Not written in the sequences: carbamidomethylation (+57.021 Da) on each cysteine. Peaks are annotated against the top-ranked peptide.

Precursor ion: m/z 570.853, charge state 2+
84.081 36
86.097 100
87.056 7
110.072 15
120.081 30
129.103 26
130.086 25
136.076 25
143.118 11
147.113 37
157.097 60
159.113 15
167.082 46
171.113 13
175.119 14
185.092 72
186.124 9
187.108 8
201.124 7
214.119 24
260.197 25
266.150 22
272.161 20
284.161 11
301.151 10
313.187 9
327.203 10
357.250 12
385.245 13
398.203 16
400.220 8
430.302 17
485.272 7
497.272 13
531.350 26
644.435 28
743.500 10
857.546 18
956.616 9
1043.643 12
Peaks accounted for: 86.10: imm. L/I; 185.09: b(2); 157.10: a(2); 167.08: b(2)-H2O; 147.11: y(1); 84.08: imm. K-NH3; 644.44: y(6); 531.35: y(5); 129.10: y(1)-H2O; 260.20: y(2); 130.09: y(1)-NH3; 214.12: VN internal; 266.15: b(3)-H2O; 272.16: ITG internal; 857.55: y(8); 430.30: y(4); 398.20: b(4); 159.11: SV-CO internal; 171.11: GL internal; 385.25: ITGL internal; 497.27: b(5); 1043.64: y(10); 284.16: b(3); 143.12: GL-CO internal; 301.15: SVN internal; 327.20: NVI internal; 743.50: y(7); 186.12: VN-CO internal; 956.62: y(9); 313.19: VNV internal; 187.11: SV internal; 400.22: SVNV internal; 87.06: imm. N
Suggested sequence: PSVNVITGLIK
Posterior probability: 0.99
PTMs: none | Formula: C52H93N13O15 | Bonds covered: 9 of 10 | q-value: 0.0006 | Measured neutral mass: 1139.691 Da | Order not shown by the fragments: G8-L9

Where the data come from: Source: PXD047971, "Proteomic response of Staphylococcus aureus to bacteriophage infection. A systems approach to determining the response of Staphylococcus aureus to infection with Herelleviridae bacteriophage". This one is from Staphylococcus aureus. Sample details: strain: SA191REV (sequence type 239); material: cells; medium: LB. The proteins were cleaved with trypsin. Run on Q Exactive HF.